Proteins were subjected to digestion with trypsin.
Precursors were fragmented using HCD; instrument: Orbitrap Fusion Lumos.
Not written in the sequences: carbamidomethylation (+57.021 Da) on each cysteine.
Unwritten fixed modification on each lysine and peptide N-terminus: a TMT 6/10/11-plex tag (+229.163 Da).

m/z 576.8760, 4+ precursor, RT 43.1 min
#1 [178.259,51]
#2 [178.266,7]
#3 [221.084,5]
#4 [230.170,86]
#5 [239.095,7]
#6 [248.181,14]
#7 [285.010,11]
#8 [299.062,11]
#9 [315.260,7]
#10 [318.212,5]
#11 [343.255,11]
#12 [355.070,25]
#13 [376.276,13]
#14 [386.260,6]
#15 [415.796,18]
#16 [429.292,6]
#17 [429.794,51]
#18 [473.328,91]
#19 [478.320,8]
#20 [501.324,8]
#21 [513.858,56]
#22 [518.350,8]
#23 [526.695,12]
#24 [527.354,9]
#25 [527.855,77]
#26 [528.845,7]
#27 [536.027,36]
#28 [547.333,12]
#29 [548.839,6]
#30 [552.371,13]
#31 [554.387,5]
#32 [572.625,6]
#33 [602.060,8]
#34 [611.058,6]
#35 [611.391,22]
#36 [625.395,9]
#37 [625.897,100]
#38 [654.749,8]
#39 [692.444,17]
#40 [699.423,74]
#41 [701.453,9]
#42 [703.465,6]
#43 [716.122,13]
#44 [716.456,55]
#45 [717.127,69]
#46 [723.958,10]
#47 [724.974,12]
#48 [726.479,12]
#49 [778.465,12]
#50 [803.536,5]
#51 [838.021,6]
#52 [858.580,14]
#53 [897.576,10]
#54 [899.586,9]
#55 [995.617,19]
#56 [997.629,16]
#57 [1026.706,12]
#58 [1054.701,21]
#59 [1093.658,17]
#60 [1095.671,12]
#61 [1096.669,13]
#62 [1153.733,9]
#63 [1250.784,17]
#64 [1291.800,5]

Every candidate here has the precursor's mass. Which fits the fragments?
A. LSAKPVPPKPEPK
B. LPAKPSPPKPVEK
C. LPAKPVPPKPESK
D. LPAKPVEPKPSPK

A, namely LSAKPVPPKPEPK. The b and y ion matches total 20 for A, 5 for B, 4 for C and 6 for D.

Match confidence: firm, 99%
Peak annotations:
ion	m/z
y7++	625.897
y2+	473.328
tag ion	230.170
b6++	527.855
y4+	699.423
b4++	429.794
b9+++	536.027
b11+++	611.391
b6+	1054.701
y7+	1250.784
b4+	858.580
int PPK	552.371
y1+	376.276
int PPKPE	778.465
a6+	1026.706
b1+	343.255
y9++	723.958
y6+	1153.733
y12+++	654.749
y10+++	602.060
b3+	501.324
b5++	478.320
y5++	528.845
a1+	315.260
b9++	803.536
int KPV	554.387